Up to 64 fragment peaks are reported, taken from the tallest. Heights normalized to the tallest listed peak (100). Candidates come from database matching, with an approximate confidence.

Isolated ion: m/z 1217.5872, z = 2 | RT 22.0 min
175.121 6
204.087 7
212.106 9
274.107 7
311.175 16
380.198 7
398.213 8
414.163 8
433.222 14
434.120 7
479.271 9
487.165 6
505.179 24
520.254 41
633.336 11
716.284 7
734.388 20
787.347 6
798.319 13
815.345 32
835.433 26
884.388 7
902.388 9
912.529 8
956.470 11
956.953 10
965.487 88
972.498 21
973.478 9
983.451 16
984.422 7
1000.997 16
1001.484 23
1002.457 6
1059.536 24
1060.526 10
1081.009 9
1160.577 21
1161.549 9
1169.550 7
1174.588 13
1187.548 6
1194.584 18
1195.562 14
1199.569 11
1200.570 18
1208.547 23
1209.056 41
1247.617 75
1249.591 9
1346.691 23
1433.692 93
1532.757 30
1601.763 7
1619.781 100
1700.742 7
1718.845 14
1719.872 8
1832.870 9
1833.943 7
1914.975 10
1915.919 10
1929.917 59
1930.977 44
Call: SGEC[Carbamidomethyl]APNVSVSVSTSHTTISGGGSR
Confidence in the match: 0.99
Calculated monoisotopic mass: 2433.1190 Da; Share of listed intensity explained: 74%; Backbone bonds with an ion: 18 of 24; Source protein: Keratin, type II cytoskeletal 1 (KRT1, P04264); Peptide ends: one end was not made by the enzyme
Fragment matches: {"y17": 1619.78, "y15": 1433.69, "y20^2": 965.49, "y13": 1247.62, "y6": 520.25, "precursor-NH3^2": 1209.06, "b8": 815.35, "y16": 1532.76, "y9": 835.43, "y11": 1059.54, "b5": 505.18, "y14": 1346.69, "b20^2": 1001.48, "precursor-H2O^2": 1208.55, "y10": 972.50, "y12": 1160.58, "y8": 734.39, "internal-PNV": 311.18, "y21^2": 1001.00, "b10-H2O": 983.45, "y18": 1718.85, "y5": 433.22, "b8-NH3": 798.32, "y7": 633.34, "y20-H2O^2": 956.47, "y20-NH3^2": 956.95, "internal-PN": 212.11, "b9": 902.39, "y22^2": 1081.01, "b10-NH3": 984.42, "b3": 274.11, "y17-H2O": 1601.76, "b12-H2O": 1169.55, "b17": 1700.74, "b7": 716.28, "b5-H2O": 487.17, "y1": 175.12, "b12": 1187.55, "a8": 787.35}

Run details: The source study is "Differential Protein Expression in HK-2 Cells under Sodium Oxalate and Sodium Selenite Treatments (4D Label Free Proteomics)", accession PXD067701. Origin (species): Homo sapiens. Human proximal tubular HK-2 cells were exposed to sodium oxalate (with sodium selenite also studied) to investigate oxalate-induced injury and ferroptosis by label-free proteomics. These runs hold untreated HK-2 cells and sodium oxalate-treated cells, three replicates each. The sample: strain: HK-2; material: cells; treatment: sodium oxalate. Digestion protease: trypsin. Acquisition details: instrument Q Exactive, fragmentation HCD.